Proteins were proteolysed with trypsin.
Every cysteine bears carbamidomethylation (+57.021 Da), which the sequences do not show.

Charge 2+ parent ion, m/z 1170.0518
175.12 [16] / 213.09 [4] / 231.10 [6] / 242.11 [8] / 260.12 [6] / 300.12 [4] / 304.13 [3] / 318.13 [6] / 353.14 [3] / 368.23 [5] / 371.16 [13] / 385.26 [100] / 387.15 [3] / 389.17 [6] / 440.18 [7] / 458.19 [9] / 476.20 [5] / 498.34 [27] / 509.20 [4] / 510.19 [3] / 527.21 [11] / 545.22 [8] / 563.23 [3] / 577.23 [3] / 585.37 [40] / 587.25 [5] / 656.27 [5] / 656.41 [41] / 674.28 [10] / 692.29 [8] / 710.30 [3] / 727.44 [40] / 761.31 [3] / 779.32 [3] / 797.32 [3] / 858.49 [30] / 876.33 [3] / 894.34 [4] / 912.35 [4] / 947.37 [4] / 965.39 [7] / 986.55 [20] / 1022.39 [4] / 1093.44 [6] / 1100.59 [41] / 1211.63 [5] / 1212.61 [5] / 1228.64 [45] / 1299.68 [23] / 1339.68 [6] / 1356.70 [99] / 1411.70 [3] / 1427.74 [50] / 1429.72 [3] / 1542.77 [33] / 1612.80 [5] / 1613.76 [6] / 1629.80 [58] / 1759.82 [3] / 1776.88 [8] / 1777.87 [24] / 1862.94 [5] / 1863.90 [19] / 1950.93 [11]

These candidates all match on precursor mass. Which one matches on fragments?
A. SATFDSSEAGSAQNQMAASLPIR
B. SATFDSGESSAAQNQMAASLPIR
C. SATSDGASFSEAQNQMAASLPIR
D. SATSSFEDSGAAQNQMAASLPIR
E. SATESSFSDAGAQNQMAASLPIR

SATESSFSDAGAQNQMAASLPIR, choice E. Number of matched b and y ions: 12 for A, 12 for B, 12 for C, 16 for D and 25 for E.

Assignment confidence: high, 99%
Fragment matches: y1 at 175.12 | int. TE-H2O at 213.09 | int. TE at 231.10 | b3-H2O at 242.11 | b3 at 260.12 | int. TES-H2O at 300.12 | int. TES at 318.13 | y3-NH3 at 368.23 | b4-H2O at 371.16 | y3 at 385.26 | b4 at 389.17 | b5-H2O at 458.19 | b5 at 476.20 | y4 at 498.34 | b6-H2O at 545.22 | b6 at 563.23 | y5 at 585.37 | y6 at 656.41 | b7-H2O at 692.29 | b7 at 710.30 | y7 at 727.44 | b8-H2O at 779.32 | b8 at 797.32 | y8 at 858.49 | b9-H2O at 894.34 | b9 at 912.35 | b10-H2O at 965.39 | y9 at 986.55 | b12-H2O at 1093.44 | y10 at 1100.59 | y11-NH3 at 1211.63 | y11 at 1228.64 | y12 at 1299.68 | y13-NH3 at 1339.68 | y13 at 1356.70 | y14 at 1427.74 | y15 at 1542.77 | y16 at 1629.80 | y17 at 1776.88 | y18 at 1863.90 | y19 at 1950.93